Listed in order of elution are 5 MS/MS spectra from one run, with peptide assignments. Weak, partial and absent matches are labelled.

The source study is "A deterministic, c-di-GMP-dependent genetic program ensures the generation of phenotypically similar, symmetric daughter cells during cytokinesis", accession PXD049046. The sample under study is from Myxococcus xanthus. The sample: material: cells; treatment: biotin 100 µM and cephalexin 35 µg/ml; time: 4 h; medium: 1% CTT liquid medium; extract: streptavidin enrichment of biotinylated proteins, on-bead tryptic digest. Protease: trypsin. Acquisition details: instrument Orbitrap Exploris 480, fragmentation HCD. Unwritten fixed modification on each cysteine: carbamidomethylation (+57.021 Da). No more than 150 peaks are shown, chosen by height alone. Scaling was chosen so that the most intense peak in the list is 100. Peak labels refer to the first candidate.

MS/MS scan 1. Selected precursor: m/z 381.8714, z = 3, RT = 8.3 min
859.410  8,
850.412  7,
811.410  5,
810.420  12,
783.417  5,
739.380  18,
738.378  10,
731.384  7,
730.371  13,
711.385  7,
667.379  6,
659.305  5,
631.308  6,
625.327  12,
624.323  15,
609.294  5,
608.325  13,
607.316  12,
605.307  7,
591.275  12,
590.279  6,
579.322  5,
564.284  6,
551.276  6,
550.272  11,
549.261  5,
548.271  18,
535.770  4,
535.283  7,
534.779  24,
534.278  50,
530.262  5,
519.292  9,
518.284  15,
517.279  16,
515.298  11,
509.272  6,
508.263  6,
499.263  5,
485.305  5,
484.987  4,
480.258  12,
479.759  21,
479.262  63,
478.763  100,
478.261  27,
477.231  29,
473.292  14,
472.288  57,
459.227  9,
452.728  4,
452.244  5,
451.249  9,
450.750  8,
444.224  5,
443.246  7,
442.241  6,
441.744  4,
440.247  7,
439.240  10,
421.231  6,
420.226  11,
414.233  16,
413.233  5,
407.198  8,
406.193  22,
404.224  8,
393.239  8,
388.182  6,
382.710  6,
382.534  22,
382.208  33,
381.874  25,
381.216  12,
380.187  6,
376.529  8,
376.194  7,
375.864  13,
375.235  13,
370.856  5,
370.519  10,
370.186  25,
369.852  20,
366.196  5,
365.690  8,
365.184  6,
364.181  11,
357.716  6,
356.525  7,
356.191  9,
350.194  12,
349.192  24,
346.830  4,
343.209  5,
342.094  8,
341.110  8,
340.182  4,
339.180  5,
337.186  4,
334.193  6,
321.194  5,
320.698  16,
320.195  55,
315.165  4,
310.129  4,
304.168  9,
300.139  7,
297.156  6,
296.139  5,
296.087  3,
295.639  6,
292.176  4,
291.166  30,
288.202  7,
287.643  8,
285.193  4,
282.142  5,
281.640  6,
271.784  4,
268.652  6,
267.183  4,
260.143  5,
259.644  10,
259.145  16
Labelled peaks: 291.166 [y(3) +GSK]; 406.193 [y(4) +D]; 477.231 [y(5) +A]; 548.271 [y(6) +A]; 631.308 [y(7) +T(-18.01)]; 730.371 [y(8) +V]; 365.690 [y(8)^2]; 859.410 [y(9) +E]; 285.193 [b(3) +GKV]; 414.233 [b(4) +E]; 667.379 [b(7) +VT(-18.01)A]; 334.193 [b(7)^2]; 388.182 [y(4)-H2O]; 459.227 [y(5)-H2O]; 530.262 [y(6)-H2O]; 267.183 [b(3)-H2O]; 579.322 [b(6)-NH3]; 375.864 [precursor-H2O^3]; 376.194 [precursor-NH3^3]; 381.874 [precursor^3]; 376.529 [precursor-NH3^3 iso1]; 382.208 [precursor^3 iso1]; 407.198 [y(4) iso1]
Match: GKVEVT(-18.01)AADGSK (prob. 90%)
Calculated mass: 1142.5932 Da | Intensity explained: 20% | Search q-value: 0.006 | Protein's organism: Myxococcus xanthus | Neutral mass: 1142.592 Da

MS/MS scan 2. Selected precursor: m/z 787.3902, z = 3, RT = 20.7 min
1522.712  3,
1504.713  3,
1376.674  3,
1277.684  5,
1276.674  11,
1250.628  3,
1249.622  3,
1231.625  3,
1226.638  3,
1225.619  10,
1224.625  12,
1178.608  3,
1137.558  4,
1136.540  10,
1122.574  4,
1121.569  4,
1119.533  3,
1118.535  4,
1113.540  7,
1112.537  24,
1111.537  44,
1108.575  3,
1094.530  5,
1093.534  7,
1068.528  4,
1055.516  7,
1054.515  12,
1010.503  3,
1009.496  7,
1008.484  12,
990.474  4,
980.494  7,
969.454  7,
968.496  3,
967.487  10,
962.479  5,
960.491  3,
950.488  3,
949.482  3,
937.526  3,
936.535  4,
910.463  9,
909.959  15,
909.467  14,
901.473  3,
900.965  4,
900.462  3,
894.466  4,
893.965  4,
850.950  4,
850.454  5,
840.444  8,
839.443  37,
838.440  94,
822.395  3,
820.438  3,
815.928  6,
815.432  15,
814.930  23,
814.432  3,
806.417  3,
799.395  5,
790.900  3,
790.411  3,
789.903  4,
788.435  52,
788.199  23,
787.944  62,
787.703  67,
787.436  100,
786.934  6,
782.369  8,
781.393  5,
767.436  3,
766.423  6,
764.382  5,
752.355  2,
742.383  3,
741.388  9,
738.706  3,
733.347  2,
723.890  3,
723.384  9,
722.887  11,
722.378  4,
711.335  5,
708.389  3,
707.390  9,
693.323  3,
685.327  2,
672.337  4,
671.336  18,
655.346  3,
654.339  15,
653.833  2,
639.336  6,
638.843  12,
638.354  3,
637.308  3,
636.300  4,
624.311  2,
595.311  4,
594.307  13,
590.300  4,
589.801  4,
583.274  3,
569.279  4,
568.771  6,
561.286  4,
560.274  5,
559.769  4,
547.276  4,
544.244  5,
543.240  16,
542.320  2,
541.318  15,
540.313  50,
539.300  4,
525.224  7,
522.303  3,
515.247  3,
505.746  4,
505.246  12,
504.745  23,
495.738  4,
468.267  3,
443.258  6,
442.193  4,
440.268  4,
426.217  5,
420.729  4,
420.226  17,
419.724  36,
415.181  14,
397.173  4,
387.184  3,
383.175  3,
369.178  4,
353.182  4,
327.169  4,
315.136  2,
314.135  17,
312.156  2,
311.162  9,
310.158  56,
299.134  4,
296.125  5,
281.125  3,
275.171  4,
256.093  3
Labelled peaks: 275.171 [y(3) +GAK]; 443.258 [y(5) +PA]; 540.313 [y(6) +P]; 741.388 [y(8) +SN]; 838.440 [y(9) +P]; 419.724 [y(9)^2]; 967.487 [y(10) +E]; 1054.515 [y(11) +S]; 1111.537 [y(12) +G]; 1224.625 [y(13) +I]; 789.903 [y(14)^2 +K(+226.08)]; 909.467 [y(17)^2 +PAA]; 327.169 [b(4)]; 442.193 [b(5) +D]; 543.240 [b(6) +T]; 711.335 [b(8) +PA]; 782.369 [b(9) +A]; 1136.540 [b(10) +K(+226.08)]; 568.771 [b(10)^2]; 1249.622 [b(11) +I]; 1522.712 [b(14) +GSE]; 820.438 [y(9)-H2O]; 1093.534 [y(12)-H2O]; 900.462 [y(17)-H2O^2]; 525.224 [b(6)-H2O]; 693.323 [b(8)-H2O]; 1118.535 [b(10)-H2O]; 559.769 [b(10)-H2O^2]; 1504.713 [b(14)-H2O]; 515.247 [a(6)]; 781.393 [precursor-H2O^3]; 281.125 [internal-PSN-H2O]; 296.125 [internal-PTD-H2O]; 299.134 [internal-PSN]; 314.135 [internal-PTD]; 415.181 [internal-PTDT]; 426.217 [internal-AK(+226.08)]; 440.268 [internal-K(+226.08)I-CO]; 468.267 [internal-K(+226.08)I]; 539.300 [internal-AK(+226.08)I]; 583.274 [internal-PTDTPA]; 594.307 [internal-PAAK(+226.08)]; 707.390 [internal-PAAK(+226.08)I]; 315.136 [internal-PTD iso1]; 420.226 [y(9)^2 iso1]; 420.729 [y(9)^2 iso2]; 541.318 [y(6) iso1]; 542.320 [y(6) iso2]; 544.244 [b(6) iso1]; 560.274 [b(10)-H2O^2 iso1]; 595.311 [internal-PAAK(+226.08) iso1]; 708.389 [internal-PAAK(+226.08)I iso1]; 790.411 [y(14)^2 iso1]; 839.443 [y(9) iso1]; 840.444 [y(9) iso2]; 900.965 [y(17)-H2O^2 iso1]; 901.473 [y(17)-H2O^2 iso2]; 968.496 [y(10) iso1]; 1055.516 [y(11) iso1]; 1094.530 [y(12)-H2O iso1]; 1112.537 [y(12) iso1]; 1113.540 [y(12) iso2]; 1119.533 [b(10)-H2O iso1]; 1225.619 [y(13) iso1]; 1250.628 [b(11) iso1]
Match: GAPTDTPAAK(+226.08)IGSEPSNPPAGAK (prob. 90%)
Calculated mass: 2359.1478 Da | Intensity explained: 45% | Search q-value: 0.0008 | Protein's organism: Myxococcus xanthus | Neutral mass: 2359.149 Da

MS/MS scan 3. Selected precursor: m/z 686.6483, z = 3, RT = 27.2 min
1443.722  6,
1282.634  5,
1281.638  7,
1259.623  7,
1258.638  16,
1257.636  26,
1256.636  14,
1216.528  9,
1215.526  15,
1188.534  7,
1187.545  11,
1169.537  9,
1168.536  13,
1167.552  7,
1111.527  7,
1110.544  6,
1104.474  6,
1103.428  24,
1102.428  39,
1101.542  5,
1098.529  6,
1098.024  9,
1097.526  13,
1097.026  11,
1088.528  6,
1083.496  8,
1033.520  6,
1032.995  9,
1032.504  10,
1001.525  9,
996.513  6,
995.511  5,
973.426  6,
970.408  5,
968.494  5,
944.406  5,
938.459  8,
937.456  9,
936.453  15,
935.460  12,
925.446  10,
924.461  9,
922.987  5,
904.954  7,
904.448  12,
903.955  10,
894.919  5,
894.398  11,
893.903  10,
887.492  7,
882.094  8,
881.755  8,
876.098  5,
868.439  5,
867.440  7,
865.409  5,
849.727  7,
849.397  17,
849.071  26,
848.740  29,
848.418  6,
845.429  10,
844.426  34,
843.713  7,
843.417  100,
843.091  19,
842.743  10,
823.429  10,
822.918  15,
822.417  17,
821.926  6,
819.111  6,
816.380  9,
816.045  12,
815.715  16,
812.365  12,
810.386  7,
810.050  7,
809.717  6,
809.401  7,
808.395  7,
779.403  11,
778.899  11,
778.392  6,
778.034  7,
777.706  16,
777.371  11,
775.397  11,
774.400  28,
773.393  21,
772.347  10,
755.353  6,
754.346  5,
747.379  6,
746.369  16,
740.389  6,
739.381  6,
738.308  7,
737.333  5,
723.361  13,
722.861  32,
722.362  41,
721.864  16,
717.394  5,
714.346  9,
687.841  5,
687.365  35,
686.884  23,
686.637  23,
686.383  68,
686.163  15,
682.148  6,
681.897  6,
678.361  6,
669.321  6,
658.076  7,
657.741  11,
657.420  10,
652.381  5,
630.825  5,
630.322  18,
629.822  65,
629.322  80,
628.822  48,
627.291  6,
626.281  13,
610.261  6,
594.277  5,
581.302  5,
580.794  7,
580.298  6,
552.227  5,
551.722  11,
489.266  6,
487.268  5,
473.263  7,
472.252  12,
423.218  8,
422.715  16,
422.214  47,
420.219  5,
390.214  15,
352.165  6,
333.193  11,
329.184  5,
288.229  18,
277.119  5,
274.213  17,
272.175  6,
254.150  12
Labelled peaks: 489.266 [y(5)]; 746.369 [y(8) +GAE]; 843.417 [y(9) +P]; 422.214 [y(9)^2]; 812.365 [y(15)^2]; 893.903 [y(16)^2 +Y]; 1102.428 [b(9)]; 1215.526 [b(10) +I]; 329.184 [y(3)-H2O]; 254.150 [b(3)-H2O]; 422.715 [y(9)^2 iso1]; 423.218 [y(9)^2 iso2]; 747.379 [y(8) iso1]; 844.426 [y(9) iso1]; 845.429 [y(9) iso2]; 894.398 [y(16)^2 iso1]; 1103.428 [b(9) iso1]; 1216.528 [b(10) iso1]
Match: GTLYDSWQEIPGAEAAEAK with a sodium ion in place of a proton (+21.982 Da); the site is not settled (prob. 40%)
Neutral mass: 2056.923 Da

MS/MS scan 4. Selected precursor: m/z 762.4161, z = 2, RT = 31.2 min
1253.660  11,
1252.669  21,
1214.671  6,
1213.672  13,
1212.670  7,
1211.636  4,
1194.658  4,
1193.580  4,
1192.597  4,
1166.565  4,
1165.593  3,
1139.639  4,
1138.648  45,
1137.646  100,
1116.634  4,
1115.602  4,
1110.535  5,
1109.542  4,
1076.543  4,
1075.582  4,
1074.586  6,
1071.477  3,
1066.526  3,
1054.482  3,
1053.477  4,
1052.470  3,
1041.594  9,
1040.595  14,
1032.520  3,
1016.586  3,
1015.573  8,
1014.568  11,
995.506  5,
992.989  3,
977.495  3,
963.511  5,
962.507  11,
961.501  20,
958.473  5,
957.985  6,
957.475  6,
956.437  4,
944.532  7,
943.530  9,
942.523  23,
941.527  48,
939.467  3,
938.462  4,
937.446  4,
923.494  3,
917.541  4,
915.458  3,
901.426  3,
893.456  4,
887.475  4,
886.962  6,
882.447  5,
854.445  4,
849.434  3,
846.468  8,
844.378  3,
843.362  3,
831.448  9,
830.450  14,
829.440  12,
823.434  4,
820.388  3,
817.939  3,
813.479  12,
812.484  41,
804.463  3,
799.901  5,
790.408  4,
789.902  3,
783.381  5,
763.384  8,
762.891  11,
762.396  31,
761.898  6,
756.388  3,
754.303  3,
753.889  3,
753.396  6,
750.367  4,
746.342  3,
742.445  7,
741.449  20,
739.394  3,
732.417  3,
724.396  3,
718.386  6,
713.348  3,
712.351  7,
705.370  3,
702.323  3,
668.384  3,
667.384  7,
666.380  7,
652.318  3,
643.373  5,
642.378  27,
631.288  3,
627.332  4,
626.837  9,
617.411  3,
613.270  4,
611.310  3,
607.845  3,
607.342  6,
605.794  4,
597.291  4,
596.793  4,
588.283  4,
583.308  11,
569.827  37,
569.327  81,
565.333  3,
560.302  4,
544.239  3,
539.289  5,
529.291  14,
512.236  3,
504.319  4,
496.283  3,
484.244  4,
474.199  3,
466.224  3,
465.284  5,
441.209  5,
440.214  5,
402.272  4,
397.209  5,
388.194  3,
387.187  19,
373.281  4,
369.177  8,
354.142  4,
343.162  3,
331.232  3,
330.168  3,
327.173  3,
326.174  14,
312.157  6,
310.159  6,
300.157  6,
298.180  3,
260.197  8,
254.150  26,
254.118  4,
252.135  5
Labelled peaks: 529.291 [y(2) +K(+226.08)R]; 642.378 [y(3) +L]; 741.449 [y(4) +V]; 812.484 [y(5) +A]; 941.527 [y(6) +E]; 1040.595 [y(7) +V]; 1137.646 [y(8) +P]; 569.327 [y(8)^2]; 1252.669 [y(9) +D]; 626.837 [y(9)^2]; 387.187 [b(4)]; 484.244 [b(5) +P]; 583.308 [b(6) +V]; 712.351 [b(7) +E]; 783.381 [b(8) +A]; 882.447 [b(9) +V]; 254.150 [b(3)-H2O]; 369.177 [b(4)-H2O]; 466.224 [b(5)-H2O]; 300.157 [internal-VEA]; 312.157 [internal-DPV]; 330.168 [internal-TLD]; 397.209 [internal-PVEA]; 388.194 [b(4) iso1]; 569.827 [y(8)^2 iso1]; 713.348 [b(7) iso1]; 942.523 [y(6) iso1]; 943.530 [y(6) iso2]; 944.532 [y(6) iso3]; 1041.594 [y(7) iso1]; 1138.648 [y(8) iso1]
Match: GTLDPVEAVLK(+226.08)R (prob. 90%)
Calculated mass: 1522.8177 Da | Intensity explained: 51% | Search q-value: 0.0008 | Neutral mass: 1522.818 Da

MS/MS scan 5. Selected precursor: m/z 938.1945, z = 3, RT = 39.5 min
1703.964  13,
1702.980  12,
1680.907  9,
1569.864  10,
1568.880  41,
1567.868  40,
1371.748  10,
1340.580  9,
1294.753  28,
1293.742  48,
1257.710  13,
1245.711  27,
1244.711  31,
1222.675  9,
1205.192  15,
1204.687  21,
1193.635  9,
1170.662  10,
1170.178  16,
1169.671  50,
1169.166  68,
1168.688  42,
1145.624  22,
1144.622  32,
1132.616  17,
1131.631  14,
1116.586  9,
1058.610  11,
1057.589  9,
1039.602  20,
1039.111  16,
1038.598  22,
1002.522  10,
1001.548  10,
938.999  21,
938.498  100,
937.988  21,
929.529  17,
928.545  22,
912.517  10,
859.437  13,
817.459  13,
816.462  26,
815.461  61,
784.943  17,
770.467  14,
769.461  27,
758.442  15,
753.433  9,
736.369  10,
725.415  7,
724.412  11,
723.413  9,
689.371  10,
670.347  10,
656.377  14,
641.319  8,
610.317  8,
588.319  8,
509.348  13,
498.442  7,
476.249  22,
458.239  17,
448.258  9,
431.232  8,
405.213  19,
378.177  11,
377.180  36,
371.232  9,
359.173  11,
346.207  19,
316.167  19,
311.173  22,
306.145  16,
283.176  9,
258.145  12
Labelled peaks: 346.207 [y(3) +AQK]; 758.442 [y(7)]; 815.461 [y(8) +G]; 928.545 [y(9) +L]; 1057.589 [y(10) +E]; 1144.622 [y(11) +S]; 1257.710 [y(12) +L]; 1371.748 [y(13) +N]; 1567.868 [y(15) +PV]; 1038.598 [y(20)^2]; 405.213 [b(4)]; 476.249 [b(5) +A]; 736.369 [b(7) +PY]; 1131.631 [b(11)]; 1244.711 [b(12) +I]; 258.145 [y(2)-NH3]; 316.167 [b(3)-H2O]; 458.239 [b(5)-H2O]; 448.258 [a(5)]; 283.176 [internal-PGK]; 306.145 [internal-SFA]; 311.173 [internal-PVN]; 377.180 [internal-SFAA]; 509.348 [internal-PGKII]; 656.377 [internal-PYPGKI]; 816.462 [y(8) iso1]; 817.459 [y(8) iso2]; 1145.624 [y(11) iso1]; 1245.711 [b(12) iso1]; 1568.880 [y(15) iso1]
Match: VSFAAPYPGKIIPVNLSELGGELIAQK at M+1 (prob. 99%)
Calculated mass: 2810.5582 Da | Intensity explained: 43% | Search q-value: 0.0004 | Protein's organism: Myxococcus xanthus | Neutral mass: 2811.562 Da (M+1 peak)